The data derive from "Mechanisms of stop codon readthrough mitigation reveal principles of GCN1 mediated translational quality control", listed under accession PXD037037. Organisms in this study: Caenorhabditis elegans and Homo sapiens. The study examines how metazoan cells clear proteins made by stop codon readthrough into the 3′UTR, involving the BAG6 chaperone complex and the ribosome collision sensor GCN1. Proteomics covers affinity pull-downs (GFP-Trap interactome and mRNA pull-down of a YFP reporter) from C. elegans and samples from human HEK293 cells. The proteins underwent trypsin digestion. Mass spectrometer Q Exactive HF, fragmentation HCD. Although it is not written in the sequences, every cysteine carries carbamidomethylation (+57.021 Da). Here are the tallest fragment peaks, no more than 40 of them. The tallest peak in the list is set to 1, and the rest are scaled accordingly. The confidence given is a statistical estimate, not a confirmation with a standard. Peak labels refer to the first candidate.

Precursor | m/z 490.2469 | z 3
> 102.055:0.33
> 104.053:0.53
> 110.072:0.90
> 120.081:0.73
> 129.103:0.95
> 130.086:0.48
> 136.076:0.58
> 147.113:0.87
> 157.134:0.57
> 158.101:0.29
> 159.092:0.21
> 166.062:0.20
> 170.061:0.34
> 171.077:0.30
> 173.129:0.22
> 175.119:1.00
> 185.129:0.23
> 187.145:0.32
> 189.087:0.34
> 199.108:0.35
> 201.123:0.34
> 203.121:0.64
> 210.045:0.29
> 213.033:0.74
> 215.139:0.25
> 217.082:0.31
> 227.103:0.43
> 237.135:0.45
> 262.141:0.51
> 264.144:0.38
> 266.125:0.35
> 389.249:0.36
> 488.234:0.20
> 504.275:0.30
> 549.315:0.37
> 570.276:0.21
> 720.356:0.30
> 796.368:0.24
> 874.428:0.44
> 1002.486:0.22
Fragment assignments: 175.119 = y1; 389.249 = y3; 504.275 = y4; 720.356 = y6; 874.428 = y8; 1002.486 = y9; 570.276 = y10++; 203.121 = a2; 102.055 = imm. E; 104.053 = imm. M; 110.072 = imm. H
Top hit: MVVHQGPSEDLTR (prob. 0.99)
Modified residues: none
Chemical formula: C61H101N19O21S
Calculated monoisotopic mass: 1467.7140 Da
Mass error: +3.3 ppm
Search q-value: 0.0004
Source protein: FERM domain-containing protein (tln-1, G5EGK1)
Location: 844-856
Species: Caenorhabditis elegans
Measured neutral mass: 1467.719 Da